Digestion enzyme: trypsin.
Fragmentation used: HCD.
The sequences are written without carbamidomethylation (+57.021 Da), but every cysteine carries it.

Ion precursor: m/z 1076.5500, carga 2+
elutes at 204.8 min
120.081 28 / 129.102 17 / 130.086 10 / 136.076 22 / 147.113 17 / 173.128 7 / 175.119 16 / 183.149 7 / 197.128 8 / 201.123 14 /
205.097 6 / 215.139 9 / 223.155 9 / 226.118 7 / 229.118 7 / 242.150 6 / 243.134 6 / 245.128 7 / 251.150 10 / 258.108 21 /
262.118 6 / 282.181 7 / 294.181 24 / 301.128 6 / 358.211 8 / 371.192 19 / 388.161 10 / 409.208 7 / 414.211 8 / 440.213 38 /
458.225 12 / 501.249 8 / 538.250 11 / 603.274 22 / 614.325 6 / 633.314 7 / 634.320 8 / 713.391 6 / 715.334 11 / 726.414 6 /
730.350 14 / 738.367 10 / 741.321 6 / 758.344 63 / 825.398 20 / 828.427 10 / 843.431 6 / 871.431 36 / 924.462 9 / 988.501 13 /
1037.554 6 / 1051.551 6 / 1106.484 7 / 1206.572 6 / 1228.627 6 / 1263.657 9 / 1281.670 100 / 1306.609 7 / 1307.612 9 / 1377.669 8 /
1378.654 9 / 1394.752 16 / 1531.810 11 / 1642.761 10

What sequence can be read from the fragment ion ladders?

A neutral mass of 2151.085 Da follows from the precursor at m/z 1076.5500 with charge 2+.

y ions, from the C-terminus, starting at water plus a proton (19.018):
y1 147.113: +128.095 = K
y2 294.181: +147.068 = F
y3 409.208: +115.027 = D
y4 538.250: +129.042 = E
y6 738.367: +200.117 = possibly L/I + S, or T + V (order not shown)
y7 825.398: +87.031 = S
y8 924.462: +99.064 = V
y9 1037.554: +113.092 = L/I
y11 1281.670: +244.116 = possibly F + P, or L/I + M (order not shown)
y12 1394.752: +113.082 = L/I
y13 1531.810: +137.058 = H
Last y -> MH+ (whole peptide): 620.28 = an open gap

For the b series, read from the N-terminus and start from a proton (1.007):
b2 258.108: +257.101 = possibly A + W, or C(+57.02) + P, or E + Q (order not shown)
b3 371.192: +113.084 = L/I
b4 458.225: +87.033 = S
b6 758.344: +300.119 = possibly H + Y, or N + W (order not shown)
b7 871.431: +113.087 = L/I
b 1228.627: +357.196 = an open gap

Given the precursor mass, the b ion at 458.225 and the y ion at 1531.810 break bonds that are 163.07 apart: Y

What the steps support is [gap 257.101]LSYHL[gap 244.116]LVS[gap 200.117]EDFK; they leave the rest open. I and L are not distinguished.

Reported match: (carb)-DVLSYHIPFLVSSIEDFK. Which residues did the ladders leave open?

- (carb)-DV: calculated 257.101, observed 257.101
- PF: calculated 244.121, observed 244.116
- SI: calculated 200.116, observed 200.117
Peptide mass: 2151.089 Da (calculated).

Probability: 99%
Interpreted peaks: y11 (1281.670); b6 (758.344); b4-H2O (440.213); b7 (871.431); imm F (120.081); y2 (294.181); imm Y (136.076); b5-H2O (603.274); b2 (258.108); y7 (825.398); b3 (371.192); y1 (147.113); y1-H2O (129.102); y12 (1394.752); a6 (730.350); internal LS (201.123); b4 (458.225); y4 (538.250); y13 (1531.810); y1-NH3 (130.086); internal HI (251.150); internal SYH (388.161); y6 (738.367); internal IE-CO (215.139); y8 (924.462); y11-H2O (1263.657); internal HI-CO (223.155); internal IPF (358.211); internal YHI (414.211); internal LSYH (501.249); y3 (409.208); internal PF (245.128); internal LS-CO (173.128); internal IE (243.134); a7 (843.431); y9 (1037.554); b10 (1228.627); internal YH (301.128)